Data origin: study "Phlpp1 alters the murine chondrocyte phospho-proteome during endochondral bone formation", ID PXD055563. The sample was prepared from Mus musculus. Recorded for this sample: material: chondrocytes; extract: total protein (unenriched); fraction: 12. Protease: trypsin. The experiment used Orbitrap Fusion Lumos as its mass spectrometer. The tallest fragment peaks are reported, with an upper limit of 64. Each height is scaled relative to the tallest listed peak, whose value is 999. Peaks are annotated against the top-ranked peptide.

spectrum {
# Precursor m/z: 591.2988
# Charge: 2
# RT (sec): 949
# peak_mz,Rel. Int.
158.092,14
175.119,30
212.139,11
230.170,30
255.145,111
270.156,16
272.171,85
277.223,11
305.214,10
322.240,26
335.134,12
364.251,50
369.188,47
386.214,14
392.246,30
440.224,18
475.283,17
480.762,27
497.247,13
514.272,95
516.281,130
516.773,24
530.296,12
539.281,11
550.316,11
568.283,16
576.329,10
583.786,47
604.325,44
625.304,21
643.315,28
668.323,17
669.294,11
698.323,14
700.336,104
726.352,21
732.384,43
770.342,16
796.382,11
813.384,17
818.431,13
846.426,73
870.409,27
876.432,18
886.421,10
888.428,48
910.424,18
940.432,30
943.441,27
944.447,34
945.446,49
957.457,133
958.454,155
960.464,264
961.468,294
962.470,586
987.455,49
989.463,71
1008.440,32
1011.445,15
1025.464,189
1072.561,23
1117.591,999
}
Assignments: y1-NH3 at 158.092, y1 at 175.119, y2-NH3 at 255.145, y2 at 272.171, tag ion at 305.214, a1 at 364.251, y3-NH3 at 369.188, y3 at 386.214, b1 at 392.246, b2-CH4SO at 475.283, y4-NH3 at 497.247, y4 at 514.272, b2 at 539.281, b3-CH4SO at 604.325, y5-H2O at 625.304, y5 at 643.315, b3 at 668.323, y6-CH4SO at 726.352, b4-CH4SO at 732.384, b4 at 796.382, b5-CH4SO at 846.426, b5 at 910.424, b6-H2O at 989.463
Matches: {"[TMTpro]-SM[Oxidation]EQNPR": "99%"}
Molecular formula: C41[13C]7H81N13[15N]2O17S
Monoisotopic mass: 1180.5831 Da
Matched intensity: 20%
Cleavages seen: 6 of 6
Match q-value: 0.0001
From protein: Myb-binding protein 1A (Mybbp1a, Q7TPV4)
Taxon: Mus musculus
Residues whose order the peaks leave open: none